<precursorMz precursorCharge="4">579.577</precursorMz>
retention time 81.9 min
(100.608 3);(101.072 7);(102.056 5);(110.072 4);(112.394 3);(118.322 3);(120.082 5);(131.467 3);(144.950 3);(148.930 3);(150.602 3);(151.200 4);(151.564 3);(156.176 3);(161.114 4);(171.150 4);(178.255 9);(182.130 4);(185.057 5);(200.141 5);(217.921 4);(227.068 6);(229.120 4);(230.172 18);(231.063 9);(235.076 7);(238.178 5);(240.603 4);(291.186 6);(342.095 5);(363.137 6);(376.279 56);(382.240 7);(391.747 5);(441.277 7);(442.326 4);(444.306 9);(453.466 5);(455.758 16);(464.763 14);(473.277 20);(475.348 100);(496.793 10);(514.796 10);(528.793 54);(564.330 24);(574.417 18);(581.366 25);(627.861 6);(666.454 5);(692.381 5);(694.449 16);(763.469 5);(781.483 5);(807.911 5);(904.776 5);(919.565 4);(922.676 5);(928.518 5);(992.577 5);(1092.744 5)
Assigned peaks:
  376.279 y1 +K(+229.16)
  475.348 y2 +V
  238.178 y2++
  574.417 y3 +V
  444.306 b2 +(+229.16)-TI
  581.366 b3 +H
  291.186 b3++
  694.449 b4 +I
  781.483 b5 +S
  928.518 b6 +M(+15.99)
  464.763 b6++
  528.793 b7++ +Q
  627.861 b9++ +VV
  692.381 b10++ +E
  763.469 b5-H2O
  382.240 b5-H2O++
  455.758 b6-H2O++
  992.577 b7-CH4SO
  666.454 a4
  229.120 VE internal
  231.063 DD internal
  235.076 SM(+15.99) internal
  363.137 SM(+15.99)Q internal
  101.072 imm. Q
  102.056 imm. E
  110.072 imm. H
  230.172 whole tag
Proposed peptides: {"(+229.16)-TIHISM(+15.99)QVVEDDQVVK(+229.16)": "99%"}
Modifications: a TMT 6/10/11-plex tag on the N-terminus, oxidation on M6 and a TMT 6/10/11-plex tag on K16
Intensity explained: 69%
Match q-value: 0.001
Precursor neutral mass: 2314.279 Da
Order not shown by the fragments: T1-I2, D11-Q13

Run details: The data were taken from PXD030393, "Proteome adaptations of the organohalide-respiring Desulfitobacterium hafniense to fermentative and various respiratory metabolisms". Biological source: Desulfitobacterium hafniense DCB-2. Conditions of this sample: strain: DCB-2; material: cells; extract: OFF-Gel peptide fraction; fraction: 03. Enzyme used for proteolysis: trypsin. Mass spectrometer: Orbitrap Fusion Lumos. Fragmentation method: HCD.